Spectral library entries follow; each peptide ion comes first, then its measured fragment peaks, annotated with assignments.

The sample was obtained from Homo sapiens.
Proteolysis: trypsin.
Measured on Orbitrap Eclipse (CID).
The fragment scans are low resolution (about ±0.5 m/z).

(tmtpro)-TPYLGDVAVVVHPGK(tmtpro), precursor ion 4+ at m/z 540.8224
(201.16 18)
(303.32 3) = y3++
(371.86 7) = y4++
(390.36 15) = b4++
(404.17 3)
(406.30 4) = b1
(418.88 11) = b5++
(421.27 14) = y5++
(421.89 9)
(442.33 2)
(451.36 3) = y1
(461.44 3)
(467.25 1)
(470.97 23) = y6++
(471.90 2)
(476.37 17) = b6++
(477.33 1)
(484.32 2)
(497.19 1)
(499.10 7)
(503.09 1)
(506.44 2)
(508.37 1)
(511.91 5)
(512.98 1)
(516.96 2)
(519.65 3)
(520.51 62) = y7++
(521.49 7)
(523.12 6)
(524.16 2)
(525.18 3)
(525.94 55) = b7++
(526.87 7)
(528.95 2)
(531.99 2)
(546.29 2)
(552.34 2)
(556.02 100) = y8++
(556.98 9)
(561.49 29) = b8++
(562.33 4)
(585.38 1)
(601.98 1)
(605.48 17) = y3 or y9++
(606.42 3)
(611.00 19) = b9++
(611.92 2)
(660.58 20) = b10++
(661.43 3)
(663.05 17) = y10++
(664.10 2)
(666.38 17) = b3
(667.40 5) = b3 isotope
(682.61 1)
(691.57 39) = y11++
(692.53 5)
(710.14 7) = b11++
(748.15 4) = y12++
(778.61 5) = b12++
(779.51 6) = b4
(780.43 1) = b4 isotope
(951.50 11) = b6
(952.49 5) = b6 isotope
Assignment confidence: high

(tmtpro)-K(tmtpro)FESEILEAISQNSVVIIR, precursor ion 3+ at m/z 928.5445
(401.33 8) = y3
(451.29 9)
(500.39 7) = y4
(507.28 5) = b3++
(615.44 22) = b5++
(658.05 6)
(672.03 42) = b6++
(686.42 6) = y6
(728.61 43) = b7++
(789.42 6)
(793.09 67) = b8++
(794.10 9)
(800.50 11) = y7
(801.41 6) = y7 isotope
(815.45 13)
(816.43 12)
(827.82 5)
(828.68 100) = b9++
(829.55 19)
(830.63 8)
(831.51 5)
(842.52 5) = y15++
(870.81 9)
(885.25 47) = b10++
(886.19 10)
(894.52 8)
(895.20 8)
(900.52 7)
(901.48 9)
(907.48 9)
(910.62 7) = y8-H2O
(911.42 10)
(962.83 6)
(963.82 6)
(983.71 9) = b12-H2O++
(993.18 8)
(998.54 5) = y9-NH3
(1011.39 6)
(1015.61 39) = y9
(1016.63 23) = y9 isotope
(1017.58 5)
(1049.73 12) = b13++
(1092.98 7) = b14++
(1093.67 7)
(1128.65 22) = y10
(1129.65 9) = y10 isotope
(1133.73 12) = b15-H2O++
(1142.76 12) = b15++
(1183.70 6)
(1192.51 34) = b16++
(1199.77 12) = y11
(1200.79 11) = y11 isotope
(1248.97 21) = b17++
(1277.79 5)
(1305.45 20) = b18++
(1306.37 7)
(1311.97 9)
(1312.93 14)
(1313.97 17)
(1314.98 19)
(1315.75 13)
(1328.72 15) = y12
(1329.75 10) = y12 isotope
(1441.89 9) = y13
Assignment confidence: high

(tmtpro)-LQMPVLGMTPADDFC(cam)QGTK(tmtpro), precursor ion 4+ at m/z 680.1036
(388.01 4)
(390.24 4)
(418.30 16) = b1
(437.35 8)
(451.28 16) = y1
(452.34 4) = y1 isotope
(475.81 4)
(493.71 11)
(494.34 8)
(509.37 4)
(522.45 28)
(523.39 4)
(546.34 6) = b2
(552.41 7) = y2
(553.35 5)
(565.28 5)
(572.08 4)
(573.99 7)
(577.17 15)
(580.53 5)
(581.31 100)
(582.38 4)
(587.88 17)
(607.66 5)
(609.50 16) = y3
(610.33 4) = y3 isotope
(619.62 4)
(623.61 12)
(624.74 4)
(629.48 4)
(638.48 61) = b9++
(639.50 12)
(644.70 5)
(652.36 50)
(657.48 7)
(662.32 13)
(663.40 19)
(665.81 4)
(666.84 4)
(671.34 53)
(712.98 43)
(713.87 7)
(716.49 6)
(718.45 3)
(721.94 50) = y10++
(722.95 12)
(737.59 6) = y4
(750.50 6)
(756.57 9)
(763.47 13)
(772.48 13) = y11++
(779.96 4)
(794.56 9)
(808.55 10)
(837.73 4)
(838.50 5)
(857.58 19) = y13-H2O++
(858.52 7)
(865.15 22)
(866.16 14)
(867.02 13)
(873.44 11) = b5
(874.42 4) = b5 isotope
(929.10 15)
Assignment confidence: high

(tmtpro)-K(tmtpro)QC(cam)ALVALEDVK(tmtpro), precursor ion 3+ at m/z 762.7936
(451.32 40) = y1
(452.27 8) = y1 isotope
(548.66 18)
(549.35 7)
(550.36 32) = y2
(572.42 16)
(591.43 7)
(605.40 52) = b5++
(649.34 10)
(654.98 96) = b6++
(664.67 7)
(665.46 32) = y3
(666.40 8) = y3 isotope
(671.88 8)
(690.33 88) = b7++
(691.05 34)
(703.51 8)
(706.40 8)
(718.58 7)
(727.41 10)
(729.71 6)
(731.44 8)
(732.29 7)
(733.20 7)
(734.48 14)
(735.78 13)
(739.00 17)
(739.95 6)
(741.35 23)
(744.44 31)
(745.50 11)
(747.14 100) = b8++
(753.79 13)
(778.27 6)
(794.41 30) = y4
(795.46 10) = y4 isotope
(811.45 39) = b9++
(812.10 17)
(815.37 10)
(840.18 24)
(857.26 13)
(869.10 83) = b10++
(877.47 7)
(888.61 7)
(907.52 24) = y5
(908.52 9) = y5 isotope
(914.43 6)
(918.70 45) = b11++
(919.69 6)
(941.72 6)
(963.78 6)
(978.57 34) = y6
(979.60 10) = y6 isotope
(980.62 6)
(1011.83 11)
(1012.67 10)
(1029.27 9)
(1063.31 28)
(1064.28 23)
(1065.32 44)
(1066.36 49)
(1067.18 12)
(1077.65 11) = y7
(1367.71 8)
Assignment confidence: high

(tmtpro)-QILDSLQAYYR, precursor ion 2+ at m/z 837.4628
(405.32 4) = a1
(433.29 23) = b1
(451.30 8)
(478.83 5)
(518.34 4) = a2
(546.34 16) = b2
(572.26 7) = y4
(587.38 13)
(637.45 4)
(659.44 13) = b3
(691.66 5)
(700.31 5) = y5
(733.49 5)
(745.62 5)
(752.40 6)
(773.57 5)
(774.45 78) = b4
(775.49 14) = b4 isotope
(792.79 4)
(793.55 7)
(799.89 4)
(801.67 5)
(804.38 5)
(806.84 4)
(809.33 8)
(810.61 7)
(813.52 6) = y6
(816.27 8)
(818.12 5)
(819.62 16)
(828.70 16) = precursor-H2O++
(861.48 8) = b5
(889.15 4)
(900.45 100) = y7
(901.48 24) = y7 isotope
(922.25 5)
(925.56 4)
(946.22 4)
(974.55 9) = b6
(1015.49 19) = y8
(1016.53 7) = y8 isotope
(1042.29 4)
(1102.64 14) = b7
(1128.57 31) = y9
(1129.57 10) = y9 isotope
(1168.63 5)
(1173.69 13) = b8
(1174.70 6) = b8 isotope
(1177.82 6)
(1241.67 31) = y10
(1242.68 8) = y10 isotope
(1336.78 8) = b9
(1444.83 9)
(1445.71 5)
(1499.83 6) = b10
(1512.76 23)
(1513.78 28)
(1514.79 27)
(1515.81 19)
(1516.79 29)
(1517.83 34)
(1518.82 41)
(1519.85 48)
(1520.86 12)
Assignment confidence: high

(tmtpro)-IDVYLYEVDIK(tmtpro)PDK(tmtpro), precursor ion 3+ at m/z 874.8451
(451.31 24) = y1
(452.21 4) = y1 isotope
(533.33 11) = b2
(538.36 4)
(548.41 16)
(599.22 5)
(604.99 37) = y5++
(605.99 5)
(632.40 6) = b3
(662.49 12) = y6++
(663.37 53) = y3
(664.36 17) = y3 isotope
(712.11 11) = y7++
(720.39 5)
(752.68 4)
(761.58 4)
(776.54 7) = y8++
(795.41 10) = b4
(796.35 4) = b4 isotope
(810.71 6)
(853.67 6)
(857.34 8)
(858.35 5)
(859.67 4)
(908.52 16) = b5
(909.51 6) = b5 isotope
(914.28 4)
(922.10 9)
(934.50 4)
(966.75 8)
(980.73 100) = b11++
(981.53 20)
(982.14 4)
(996.19 8) = y11++
(1029.56 7)
(1045.79 12) = y12++
(1071.63 7) = b6
(1072.67 5) = b6 isotope
(1086.74 23) = b13++
(1087.62 8)
(1095.66 14) = y4
(1096.60 5) = y4 isotope
(1097.85 6)
(1102.89 5)
(1103.83 8)
(1159.82 5)
(1196.88 5)
(1197.75 7)
(1200.59 9) = b7
(1201.54 6) = b7 isotope
(1215.66 7)
(1225.94 5)
(1231.45 14)
(1232.29 26)
(1233.38 29)
(1234.31 43)
(1235.23 26)
(1248.15 4)
(1299.68 6) = b8
(1323.75 4) = y6
(1414.61 16) = b9
(1415.63 10) = b9 isotope
(1527.72 5) = b10
(1528.65 4) = b10 isotope
Assignment confidence: high